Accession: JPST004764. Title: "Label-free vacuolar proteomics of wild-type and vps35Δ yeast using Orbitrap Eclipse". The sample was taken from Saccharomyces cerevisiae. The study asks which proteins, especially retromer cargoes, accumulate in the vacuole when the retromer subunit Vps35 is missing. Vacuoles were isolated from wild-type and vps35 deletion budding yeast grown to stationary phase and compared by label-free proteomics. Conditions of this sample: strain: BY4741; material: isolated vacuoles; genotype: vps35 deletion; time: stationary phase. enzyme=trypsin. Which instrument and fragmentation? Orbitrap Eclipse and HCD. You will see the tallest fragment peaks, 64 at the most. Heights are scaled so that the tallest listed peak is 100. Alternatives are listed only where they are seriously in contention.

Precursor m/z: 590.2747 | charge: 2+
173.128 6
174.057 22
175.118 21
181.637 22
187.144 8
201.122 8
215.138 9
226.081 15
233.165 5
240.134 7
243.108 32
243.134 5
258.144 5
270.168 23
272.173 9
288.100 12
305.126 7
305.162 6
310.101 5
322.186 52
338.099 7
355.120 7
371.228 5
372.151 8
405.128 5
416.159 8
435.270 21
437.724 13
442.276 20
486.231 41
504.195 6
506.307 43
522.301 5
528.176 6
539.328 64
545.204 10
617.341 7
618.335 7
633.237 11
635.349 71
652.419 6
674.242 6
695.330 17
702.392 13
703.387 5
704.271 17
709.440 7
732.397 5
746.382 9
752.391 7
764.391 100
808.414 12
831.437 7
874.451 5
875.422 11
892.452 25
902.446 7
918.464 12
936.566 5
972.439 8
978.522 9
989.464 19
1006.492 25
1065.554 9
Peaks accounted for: 175.118 = y1 +R, 322.186 = y2 +F, 435.270 = y3 +I, 506.307 = y4 +A, 635.349 = y5 +E, 764.391 = y6 +E, 892.452 = y7 +Q, 1006.492 = y8 +N, 174.057 = b1 +[Acetyl]-M, 288.100 = b2 +N, 416.159 = b3 +Q, 545.204 = b4 +E, 674.242 = b5 +E, 305.162 = y2-NH3, 617.341 = y5-H2O, 746.382 = y6-H2O, 875.422 = y7-NH3, 437.724 = y7-H2O^2, 989.464 = y8-NH3, 528.176 = b4-NH3, 243.108 = internal NQ, 372.151 = internal NQE
Sequences that fit:
1. [Acetyl]-MNQEEAIFR | secure
Mods: acetylation on the N-terminus
Formula: C50H78N14O17S
Theoretical neutral mass: 1178.5390 Da
Precursor mass error: -3.5 ppm
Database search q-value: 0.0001